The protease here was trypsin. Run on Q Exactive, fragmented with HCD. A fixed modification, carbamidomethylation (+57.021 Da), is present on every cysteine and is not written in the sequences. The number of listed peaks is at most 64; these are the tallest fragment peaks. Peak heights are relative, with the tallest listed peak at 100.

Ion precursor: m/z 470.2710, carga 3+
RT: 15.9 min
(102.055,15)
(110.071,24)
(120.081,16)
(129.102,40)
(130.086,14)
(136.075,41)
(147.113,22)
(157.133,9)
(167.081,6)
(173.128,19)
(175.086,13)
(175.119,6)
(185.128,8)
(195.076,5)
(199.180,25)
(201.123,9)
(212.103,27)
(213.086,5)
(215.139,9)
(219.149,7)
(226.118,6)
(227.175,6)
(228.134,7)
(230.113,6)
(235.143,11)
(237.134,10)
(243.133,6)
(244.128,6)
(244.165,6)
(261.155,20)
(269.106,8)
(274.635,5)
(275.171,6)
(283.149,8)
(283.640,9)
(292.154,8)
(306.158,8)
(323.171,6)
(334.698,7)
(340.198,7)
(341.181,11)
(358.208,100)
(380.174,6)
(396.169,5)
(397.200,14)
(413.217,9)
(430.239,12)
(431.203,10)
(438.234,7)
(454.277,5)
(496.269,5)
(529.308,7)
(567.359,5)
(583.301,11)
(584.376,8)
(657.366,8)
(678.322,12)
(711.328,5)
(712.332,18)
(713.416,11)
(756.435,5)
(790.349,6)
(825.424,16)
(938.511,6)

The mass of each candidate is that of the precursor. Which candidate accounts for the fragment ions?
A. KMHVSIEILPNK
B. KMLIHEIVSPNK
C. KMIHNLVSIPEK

The peptide is KMHVSIEILPNK (A).

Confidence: high
Peak identities: Imm-E at 102.055, Imm-H at 110.071, y1-H2O at 129.102, y1-NH3 at 130.086, y1 at 147.113, int. SI-CO at 173.128, int. IL-CO at 199.180, int. SI at 201.123, int. PN at 212.103, int. IE-CO at 215.139, int. IL at 227.175, int. HV at 237.134, int. IE at 243.133, y2-NH3 at 244.128, y2 at 261.155, int. MH at 269.106, b5-H2O^2+ at 283.149, b5-NH3^2+ at 283.640, b5^2+ at 292.154, y3-H2O at 340.198, y3-NH3 at 341.181, y3 at 358.208, b3-NH3 at 380.174, b3 at 397.200, b7^2+ at 413.217, b4 at 496.269, b5 at 583.301, y5 at 584.376, y6 at 713.416, b7 at 825.424, b8 at 938.511